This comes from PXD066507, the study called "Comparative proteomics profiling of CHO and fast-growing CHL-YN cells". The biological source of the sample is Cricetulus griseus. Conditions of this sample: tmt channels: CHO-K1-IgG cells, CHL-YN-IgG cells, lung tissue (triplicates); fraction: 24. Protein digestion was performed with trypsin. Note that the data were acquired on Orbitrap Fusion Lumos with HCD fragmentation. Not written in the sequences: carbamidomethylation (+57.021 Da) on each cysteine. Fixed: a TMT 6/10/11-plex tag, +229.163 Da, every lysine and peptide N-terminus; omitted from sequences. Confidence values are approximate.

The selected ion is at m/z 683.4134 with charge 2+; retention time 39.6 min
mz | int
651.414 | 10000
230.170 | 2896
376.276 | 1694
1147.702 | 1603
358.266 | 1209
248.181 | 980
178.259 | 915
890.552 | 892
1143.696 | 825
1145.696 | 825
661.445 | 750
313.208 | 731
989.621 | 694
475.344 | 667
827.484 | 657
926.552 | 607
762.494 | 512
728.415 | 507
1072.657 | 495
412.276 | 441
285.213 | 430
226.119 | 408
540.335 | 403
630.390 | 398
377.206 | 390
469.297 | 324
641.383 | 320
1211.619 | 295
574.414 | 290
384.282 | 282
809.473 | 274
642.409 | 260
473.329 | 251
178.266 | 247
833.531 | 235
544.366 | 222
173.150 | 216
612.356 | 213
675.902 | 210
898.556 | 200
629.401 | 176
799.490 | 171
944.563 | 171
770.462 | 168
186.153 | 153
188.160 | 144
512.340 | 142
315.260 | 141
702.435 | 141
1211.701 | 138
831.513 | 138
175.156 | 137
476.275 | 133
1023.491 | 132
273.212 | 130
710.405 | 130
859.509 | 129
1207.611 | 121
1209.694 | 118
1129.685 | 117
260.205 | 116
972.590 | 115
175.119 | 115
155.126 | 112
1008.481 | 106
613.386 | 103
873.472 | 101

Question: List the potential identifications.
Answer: M[Oxidation]VGATSVVK 99%

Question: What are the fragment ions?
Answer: 230.170: whole tag | 358.266: y1-H2O+ | 376.276: y1+ | 377.206: b1+ | 412.276: b2-CH4SO+ | 469.297: b3-CH4SO+ | 475.344: y2+ | 476.275: b2+ | 540.335: b4-CH4SO+ | 574.414: y3+ | 641.383: b5-CH4SO+ | 651.414: p-CH4SO++ | 661.445: y4+ | 728.415: b6-CH4SO+ | 762.494: y5+ | 827.484: b7-CH4SO+ | 833.531: y6+ | 873.472: b7-H2O+ | 890.552: y7+ | 926.552: b8-CH4SO+ | 972.590: y8-NH3+ | 989.621: y8+